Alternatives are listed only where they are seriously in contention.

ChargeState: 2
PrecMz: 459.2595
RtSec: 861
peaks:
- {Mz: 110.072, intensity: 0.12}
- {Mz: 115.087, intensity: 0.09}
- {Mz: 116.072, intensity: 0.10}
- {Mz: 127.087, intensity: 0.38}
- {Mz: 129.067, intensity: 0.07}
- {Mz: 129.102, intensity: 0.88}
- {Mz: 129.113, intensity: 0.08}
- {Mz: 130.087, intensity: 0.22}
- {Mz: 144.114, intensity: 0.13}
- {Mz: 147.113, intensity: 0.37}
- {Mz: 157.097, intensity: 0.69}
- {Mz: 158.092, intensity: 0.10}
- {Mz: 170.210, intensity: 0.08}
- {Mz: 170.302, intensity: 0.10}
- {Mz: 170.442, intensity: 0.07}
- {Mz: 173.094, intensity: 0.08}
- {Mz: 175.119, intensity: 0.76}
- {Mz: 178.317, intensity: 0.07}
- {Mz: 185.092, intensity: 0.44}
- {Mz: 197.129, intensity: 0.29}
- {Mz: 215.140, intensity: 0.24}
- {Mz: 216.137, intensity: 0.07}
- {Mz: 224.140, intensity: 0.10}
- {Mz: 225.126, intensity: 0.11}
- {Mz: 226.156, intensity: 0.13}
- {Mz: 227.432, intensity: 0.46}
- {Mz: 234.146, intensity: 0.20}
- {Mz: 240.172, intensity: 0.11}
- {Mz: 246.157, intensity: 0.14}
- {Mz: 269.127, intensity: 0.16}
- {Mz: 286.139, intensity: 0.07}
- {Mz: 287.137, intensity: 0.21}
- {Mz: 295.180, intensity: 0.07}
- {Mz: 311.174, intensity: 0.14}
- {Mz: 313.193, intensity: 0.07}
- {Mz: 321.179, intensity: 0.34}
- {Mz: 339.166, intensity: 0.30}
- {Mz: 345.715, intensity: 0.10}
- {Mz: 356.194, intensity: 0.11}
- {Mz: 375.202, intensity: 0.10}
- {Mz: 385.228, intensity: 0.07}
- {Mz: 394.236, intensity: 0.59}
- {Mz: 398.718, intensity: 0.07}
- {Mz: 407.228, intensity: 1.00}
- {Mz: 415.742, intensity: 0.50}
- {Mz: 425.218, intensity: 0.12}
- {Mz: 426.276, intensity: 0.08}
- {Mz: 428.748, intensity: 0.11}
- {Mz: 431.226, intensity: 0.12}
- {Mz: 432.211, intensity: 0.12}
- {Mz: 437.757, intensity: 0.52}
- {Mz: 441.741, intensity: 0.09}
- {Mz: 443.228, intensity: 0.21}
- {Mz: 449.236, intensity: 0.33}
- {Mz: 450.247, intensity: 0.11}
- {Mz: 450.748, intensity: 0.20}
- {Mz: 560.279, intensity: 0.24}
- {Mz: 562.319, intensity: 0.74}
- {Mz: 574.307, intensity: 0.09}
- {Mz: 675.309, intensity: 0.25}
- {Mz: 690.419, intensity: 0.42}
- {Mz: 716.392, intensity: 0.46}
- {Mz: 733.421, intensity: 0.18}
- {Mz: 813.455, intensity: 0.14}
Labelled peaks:
147.113 → y1 +K
234.146 → y2 +S
321.179 → y3 +S
449.236 → y4 +Q
225.126 → y4++
562.319 → y5 +L
733.421 → y6 +K(carb)
415.742 → y7++ +P
185.092 → b2 +SP
356.194 → b3 +K(carb)
129.102 → y1-H2O
130.087 → y1-NH3
216.137 → y2-H2O
431.226 → y4-H2O
432.211 → y4-NH3
716.392 → y6-NH3
813.455 → y7-NH3
407.228 → y7-NH3++
339.166 → b3-NH3
157.097 → a2
450.247 → precursor-H2O++
450.748 → precursor-NH3++
Leading candidate: SPK(carb)LQSSK
How sure: 90%
Formula: C38H68N12O14
Precursor mass error: +7.2 ppm
Explained intensity: 51%
Backbone bonds with an ion: 7 of 7
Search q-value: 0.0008
Taxon: Homo sapiens

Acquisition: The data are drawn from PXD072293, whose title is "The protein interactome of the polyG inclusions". organism=Homo sapiens. Experimental condition: strain: HEK293T; material: cells; genotype: nuclear polyG-EGFP overexpression; treatment: transfection with polyG-EGFP plasmid; time: 48 hours post transfection; extract: purified sarcosyl-insoluble inclusion fraction. Proteins were subjected to digestion with trypsin. Data were collected with HCD fragmentation on timsTOF Pro.